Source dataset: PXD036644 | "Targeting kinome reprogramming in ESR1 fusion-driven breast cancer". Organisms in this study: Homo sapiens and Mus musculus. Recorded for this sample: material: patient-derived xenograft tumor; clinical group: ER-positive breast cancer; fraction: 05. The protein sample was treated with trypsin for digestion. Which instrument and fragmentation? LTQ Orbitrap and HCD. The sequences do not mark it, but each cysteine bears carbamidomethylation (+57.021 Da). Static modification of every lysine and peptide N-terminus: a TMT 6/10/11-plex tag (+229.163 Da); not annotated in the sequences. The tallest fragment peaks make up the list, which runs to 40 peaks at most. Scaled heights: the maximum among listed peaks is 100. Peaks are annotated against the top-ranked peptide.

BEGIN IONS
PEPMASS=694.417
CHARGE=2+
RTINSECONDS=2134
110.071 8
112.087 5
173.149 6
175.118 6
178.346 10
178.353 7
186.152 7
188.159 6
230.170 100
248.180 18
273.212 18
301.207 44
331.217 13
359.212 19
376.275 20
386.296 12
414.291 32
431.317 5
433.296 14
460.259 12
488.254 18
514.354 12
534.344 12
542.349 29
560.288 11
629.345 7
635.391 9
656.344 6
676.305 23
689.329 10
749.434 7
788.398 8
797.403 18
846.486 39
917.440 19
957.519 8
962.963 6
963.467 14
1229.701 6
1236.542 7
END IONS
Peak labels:
  376.275 y1
  433.296 y2
  534.344 y3
  635.391 y4
  749.434 y5
  846.486 y6
  301.207 b1
  414.291 b2
  542.349 b3
  957.519 y7-NH3
  273.212 a1
  386.296 a2
  514.354 a3
  230.170 cleaved tag
Potential peptides:
#1 AIQPNTTGK [secure]
Modifications: only the fixed ones
Monoisotopic mass: 1386.8237 Da
Intensity explained: 56%
Backbone bonds with an ion: 8 of 8
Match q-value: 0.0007
Neutral mass: 1386.819 Da
Peptide ends: one end was not made by the enzyme
Stretches of unproven order: none